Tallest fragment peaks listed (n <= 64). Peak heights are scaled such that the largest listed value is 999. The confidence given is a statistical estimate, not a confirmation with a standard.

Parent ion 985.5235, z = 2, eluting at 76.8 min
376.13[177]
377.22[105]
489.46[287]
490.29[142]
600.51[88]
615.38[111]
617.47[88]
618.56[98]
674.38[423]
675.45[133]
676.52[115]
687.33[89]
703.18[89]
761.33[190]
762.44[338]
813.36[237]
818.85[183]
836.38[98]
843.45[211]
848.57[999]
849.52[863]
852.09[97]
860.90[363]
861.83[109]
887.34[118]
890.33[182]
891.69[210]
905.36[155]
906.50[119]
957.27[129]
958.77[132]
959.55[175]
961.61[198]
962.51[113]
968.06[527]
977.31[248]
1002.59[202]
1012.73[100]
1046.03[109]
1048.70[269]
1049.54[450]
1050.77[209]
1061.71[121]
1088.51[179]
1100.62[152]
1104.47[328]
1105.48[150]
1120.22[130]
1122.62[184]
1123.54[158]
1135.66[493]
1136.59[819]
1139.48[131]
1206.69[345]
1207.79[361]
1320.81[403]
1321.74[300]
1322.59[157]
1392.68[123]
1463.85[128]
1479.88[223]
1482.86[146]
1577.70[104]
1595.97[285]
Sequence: YSLQSANASSLSSGQLK(+229.16), 99%
PTMs: a TMT 6/10/11-plex tag on K17 | Theoretical neutral mass: 1969.0319 Da | Precursor mass error: +0.3 ppm | Matched intensity: 38% | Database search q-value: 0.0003 | Species: Homo sapiens | Order not shown by the fragments: Y1-S2, L3-A6, L16-K17
Marked peaks:
376.13[177] unknown
377.22[105] unknown
489.46[287] y2
490.29[142] unknown
600.51[88] y3-17
615.38[111] unknown
617.47[88] y3
618.56[98] unknown
674.38[423] y4
675.45[133] y4 iso1
676.52[115] unknown
687.33[89] unknown
703.18[89] unknown
761.33[190] unknown
762.44[338] unknown
813.36[237] unknown
818.85[183] unknown
836.38[98] unknown
843.45[211] unknown
848.57[999] y6
849.52[863] unknown
852.09[97] unknown
860.90[363] y15(2+)
861.83[109] unknown
887.34[118] unknown
890.33[182] unknown
891.69[210] unknown
905.36[155] b9-17
906.50[119] unknown
957.27[129] unknown
958.77[132] unknown
959.55[175] unknown
961.61[198] y7
962.51[113] y7 iso1
968.06[527] unknown
977.31[248] unknown
1002.59[202] unknown
1012.73[100] unknown
1046.03[109] unknown
1048.70[269] y8
1049.54[450] unknown
1050.77[209] unknown
1061.71[121] unknown
1088.51[179] unknown
1100.62[152] unknown
1104.47[328] b11-18
1105.48[150] b11-18 iso1
1120.22[130] unknown
1122.62[184] b11
1123.54[158] b11 iso1
1135.66[493] y9
1136.59[819] unknown
1139.48[131] unknown
1206.69[345] y10
1207.79[361] unknown
1320.81[403] y11
1321.74[300] y11 iso1
1322.59[157] unknown
1392.68[123] unknown
1463.85[128] unknown
1479.88[223] unknown
1482.86[146] unknown
1577.70[104] b16-17
1595.97[285] unknown

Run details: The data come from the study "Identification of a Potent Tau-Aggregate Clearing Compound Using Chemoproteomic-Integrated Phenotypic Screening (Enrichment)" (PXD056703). The sample was sourced from Homo sapiens. Digested with trypsin. MS instrument: Orbitrap Fusion Lumos | fragmentation: CID. Expect fragment mass errors of up to 0.5 m/z.